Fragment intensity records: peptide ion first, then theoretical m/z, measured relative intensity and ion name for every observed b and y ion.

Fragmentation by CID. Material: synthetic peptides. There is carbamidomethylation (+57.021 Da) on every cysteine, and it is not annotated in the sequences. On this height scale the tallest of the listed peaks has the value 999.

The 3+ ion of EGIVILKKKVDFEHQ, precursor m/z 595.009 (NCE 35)
187.071	26	b2+
284.135	51	y2+
300.155	51	b3+
387.674	13	y6++
399.224	26	b4+
413.178	26	y3+
451.722	179	y7++
505.342	77	b9++
512.308	26	b5+
515.769	115	y8++
554.876	38	b10++
560.246	179	y4+
579.817	166	y9++
612.390	64	b11++
625.392	26	b6+
636.359	243	y10++
675.273	205	y5+
685.924	38	b12++
692.901	346	y11++
742.435	743	y12++
750.445	77	b13++
753.487	26	b7+
774.342	218	y6+
798.977	77	y13++
818.975	999	b14++
827.488	115	y14++
881.582	38	b8+
902.437	51	y7+
1030.532	26	y8+

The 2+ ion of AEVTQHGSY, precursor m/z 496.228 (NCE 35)
182.081	240	y1+
201.087	649	b2+
269.113	30	y2+
300.155	250	b3+
326.135	30	y3+
396.188	460	y7++
401.203	100	b4+
405.691	140	b8++
460.709	40	y8++
463.194	120	y4+
529.262	40	b5+
591.252	140	y5+
666.321	60	b6+
692.300	889	y6+
723.342	50	b7+
791.368	999	y7+
810.374	539	b8+
920.411	10	y8+

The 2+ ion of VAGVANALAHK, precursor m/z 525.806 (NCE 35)
171.113	90	b2+
228.134	190	b3+
284.172	70	y2+
327.203	110	b4+
355.209	100	y3+
362.709	60	y7++
398.240	50	b5+
412.243	90	y8++
440.754	999	y9++
452.754	10	b10++
468.293	150	y4+
476.272	490	y10++
512.283	40	b6+
539.330	80	y5+
583.320	30	b7+
653.373	320	y6+
696.404	40	b8+
724.410	879	y7+
767.441	30	b9+
823.478	110	y8+
880.500	350	y9+
904.500	130	b10+
951.537	50	y10+

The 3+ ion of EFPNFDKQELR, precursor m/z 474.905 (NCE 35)
273.156	59	y4++
277.118	59	b2+
288.203	235	y2+
337.203	118	y5++
394.717	705	y6++
417.246	294	y3+
439.706	59	b7++
468.251	235	y7++
525.272	529	y8++
545.304	176	y4+
573.799	999	y9++

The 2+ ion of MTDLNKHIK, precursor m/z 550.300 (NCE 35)
260.197	143	y2+
348.122	285	b3+
397.256	428	y3+
434.256	285	y7++
477.247	571	b8++
484.780	714	y8++
525.351	143	y4+
575.249	143	b5+
639.394	285	y5+
703.344	285	b6+
752.478	285	y6+
840.403	143	b7+
867.505	428	y7+
953.487	999	b8+
968.552	143	y8+

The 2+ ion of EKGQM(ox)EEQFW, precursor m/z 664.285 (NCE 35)
205.097	468	y1+
258.145	62	b2+
315.166	125	b3+
352.166	874	y2+
424.676	156	b7++
443.225	94	b4+
480.224	219	y3+
488.706	156	b8++
562.240	999	b9++
590.260	187	b5+
599.763	156	y9++
609.267	94	y4+
719.303	219	b6+
738.309	125	y5+
848.345	375	b7+
885.345	187	y6+
976.404	624	b8+
1070.425	156	y8+
1123.472	812	b9+
1198.520	343	y9+

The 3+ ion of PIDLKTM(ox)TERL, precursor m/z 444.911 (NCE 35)
211.144	100	b2+
288.203	30	y2+
326.171	80	b3+
383.692	30	y6++
408.220	20	b7++
417.246	60	y3+
439.255	140	b4+
447.739	10	y7++
504.281	320	y8++
518.293	40	y4+
561.795	999	y9++
567.350	30	b5+
601.316	40	b10++
618.337	470	y10++
665.329	20	y5+
766.376	50	y6+

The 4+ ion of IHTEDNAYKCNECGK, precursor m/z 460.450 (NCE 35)
204.134	12	y2+
251.150	24	b2+
298.637	49	b5++
353.485	73	y8+++
355.659	146	b6++
364.165	158	y3+
377.164	195	y9+++
391.177	378	b7++
415.178	97	y10+++
448.192	548	y7++
453.520	24	y11+++
481.241	61	b4+
493.208	85	y4+
529.723	999	y8++
530.217	658	y13+++
565.242	487	y9++
596.267	73	b5+
607.250	12	y5+
622.263	61	y10++
673.793	12	b11++
710.310	110	b6+
781.348	24	b7+

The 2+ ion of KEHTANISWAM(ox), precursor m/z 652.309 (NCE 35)
237.090	420	y2+
258.145	70	b2+
395.204	110	b3+
423.170	250	y3+
441.227	10	b8++
496.251	100	b4+
510.202	599	y4+
534.267	150	b9++
567.289	240	b5+
569.786	839	b10++
588.261	60	y10++
623.286	210	y5+
681.331	150	b6+
737.329	200	y6+
794.416	999	b7+
808.366	110	y7+
881.448	380	b8+
909.413	110	y8+
1046.472	110	y9+
1067.527	729	b9+
1138.564	669	b10+
1175.515	60	y10+

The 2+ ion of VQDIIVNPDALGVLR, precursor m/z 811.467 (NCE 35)
288.203	50	y2+
343.161	120	b3+
387.271	20	y3+
444.293	120	y4+
456.245	190	b4+
557.377	50	y5+
569.329	250	b5+
628.414	50	y6+
640.390	30	y12++
668.398	330	b6+
697.904	20	y13++
743.441	30	y7+
761.933	10	y14++
782.441	360	b7+
840.494	999	y8+
954.537	989	y9+
994.520	20	b9+
1053.605	839	y10+
1065.557	30	b10+
1166.689	490	y11+
1178.642	80	b11+
1235.663	10	b12+
1279.773	50	y12+
1334.731	70	b13+
1394.800	190	y13+
1447.816	20	b14+

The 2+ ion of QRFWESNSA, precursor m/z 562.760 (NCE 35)
177.087	60	y2+
285.167	90	b2+
291.130	30	y3+
378.162	120	y4+
417.698	20	b6++
432.235	50	b3+
474.720	50	b7++
507.205	80	y5+
518.236	999	b8++
618.315	160	b4+
693.284	40	y6+
747.357	290	b5+
834.389	100	b6+
840.352	110	y7+
948.432	150	b7+